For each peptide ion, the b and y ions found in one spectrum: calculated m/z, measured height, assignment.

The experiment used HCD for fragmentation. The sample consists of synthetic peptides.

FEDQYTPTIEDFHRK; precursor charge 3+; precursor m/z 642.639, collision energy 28
mz=147.113 int=187 "y1+" / mz=277.118 int=596 "b2+" / mz=294.174 int=49 "y4++" / mz=303.214 int=52 "y2+" / mz=392.145 int=163 "b3+" / mz=416.209 int=33 "y6++"
mz=520.204 int=54 "b4+" / mz=523.275 int=33 "y8++" / mz=571.801 int=839 "y9++" / mz=587.341 int=119 "y4+" / mz=622.325 int=619 "y10++" / mz=683.267 int=37 "b5+"
mz=702.368 int=96 "y5+" / mz=703.857 int=494 "y11++" / mz=767.886 int=197 "y12++" / mz=825.400 int=999 "y13++" / mz=831.411 int=220 "y6+" / mz=889.921 int=205 "y14++"
mz=944.495 int=90 "y7+" / mz=1142.595 int=426 "y9+" / mz=1243.643 int=78 "y10+" / mz=1406.706 int=42 "y11+"

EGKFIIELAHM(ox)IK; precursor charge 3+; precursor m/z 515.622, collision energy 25
mz=147.113 int=317 "y1+" / mz=260.197 int=93 "y2+" / mz=272.649 int=281 "y4++" / mz=308.168 int=242 "y5++" / mz=315.166 int=46 "b3+" / mz=364.710 int=454 "y6++"
mz=407.232 int=226 "y3+" / mz=409.226 int=125 "b7++" / mz=429.231 int=311 "y7++" / mz=462.235 int=106 "b4+" / mz=465.768 int=87 "b8++" / mz=485.773 int=224 "y8++"
mz=501.287 int=58 "b9++" / mz=542.315 int=202 "y9++" / mz=569.816 int=68 "b10++" / mz=575.319 int=297 "b5+" / mz=615.328 int=999 "y5+" / mz=615.849 int=406 "y10++"
mz=643.334 int=144 "b11++" / mz=679.897 int=86 "y11++" / mz=688.403 int=136 "b6+" / mz=699.876 int=75 "b12++" / mz=708.408 int=85 "y12++" / mz=728.412 int=399 "y6+"
mz=817.445 int=349 "b7+" / mz=857.455 int=406 "y7+" / mz=930.529 int=61 "b8+" / mz=970.539 int=66 "y8+"

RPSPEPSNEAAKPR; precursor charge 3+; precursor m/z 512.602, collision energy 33
mz=175.119 int=40 "y1+" / mz=219.627 int=40 "b4++" / mz=236.156 int=67 "y4++" / mz=254.161 int=174 "b2+" / mz=271.674 int=167 "y5++" / mz=272.172 int=293 "y2+"
mz=332.674 int=74 "b6++" / mz=336.195 int=68 "y6++" / mz=341.193 int=93 "b3+" / mz=376.190 int=78 "b7++" / mz=393.217 int=122 "y7++" / mz=400.267 int=132 "y3+"
mz=433.212 int=59 "b8++" / mz=471.304 int=538 "y4+" / mz=485.259 int=306 "y9++" / mz=497.733 int=287 "b9++" / mz=533.252 int=39 "b10++" / mz=542.341 int=565 "y5+"
mz=567.289 int=999 "b5+" / mz=671.383 int=180 "y6+" / mz=751.373 int=242 "b7+" / mz=785.426 int=195 "y7+" / mz=865.416 int=215 "b8+" / mz=872.458 int=104 "y8+"
mz=969.511 int=53 "y9+" / mz=994.459 int=128 "b9+" / mz=1065.496 int=42 "b10+"